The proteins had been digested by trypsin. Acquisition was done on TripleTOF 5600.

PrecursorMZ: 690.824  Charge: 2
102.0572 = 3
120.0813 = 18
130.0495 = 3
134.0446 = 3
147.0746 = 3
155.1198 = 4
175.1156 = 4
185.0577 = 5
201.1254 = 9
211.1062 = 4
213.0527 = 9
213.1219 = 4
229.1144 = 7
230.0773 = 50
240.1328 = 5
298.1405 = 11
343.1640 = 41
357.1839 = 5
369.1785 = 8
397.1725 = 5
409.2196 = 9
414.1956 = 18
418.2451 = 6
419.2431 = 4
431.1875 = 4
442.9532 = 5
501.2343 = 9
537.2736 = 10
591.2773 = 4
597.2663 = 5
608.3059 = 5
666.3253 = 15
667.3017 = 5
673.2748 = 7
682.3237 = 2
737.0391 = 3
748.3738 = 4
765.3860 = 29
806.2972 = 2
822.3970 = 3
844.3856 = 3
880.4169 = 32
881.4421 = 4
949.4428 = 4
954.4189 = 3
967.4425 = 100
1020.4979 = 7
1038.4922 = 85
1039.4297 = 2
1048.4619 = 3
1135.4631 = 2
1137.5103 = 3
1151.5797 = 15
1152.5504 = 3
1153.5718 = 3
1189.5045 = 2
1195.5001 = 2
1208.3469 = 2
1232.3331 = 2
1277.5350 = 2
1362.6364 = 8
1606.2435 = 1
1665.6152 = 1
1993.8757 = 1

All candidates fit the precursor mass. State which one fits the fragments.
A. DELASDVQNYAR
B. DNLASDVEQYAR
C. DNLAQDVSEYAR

B, namely DNLASDVEQYAR. Ion types: b and y; matched: 2 for A, 13 for B and 8 for C.

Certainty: 0.99
Interpreted peaks:
y1	175.1156
b2-NH3	213.0527
b2	230.0773
b3	343.1640
b4-NH3	397.1725
y3	409.2196
b4	414.1956
b5	501.2343
y4	537.2736
y5	666.3253
y6-NH3	748.3738
y6	765.3860
y7	880.4169
y8-H2O	949.4428
b9-H2O	954.4189
y8	967.4425
y9	1038.4922
y10	1151.5797
b11-NH3	1189.5045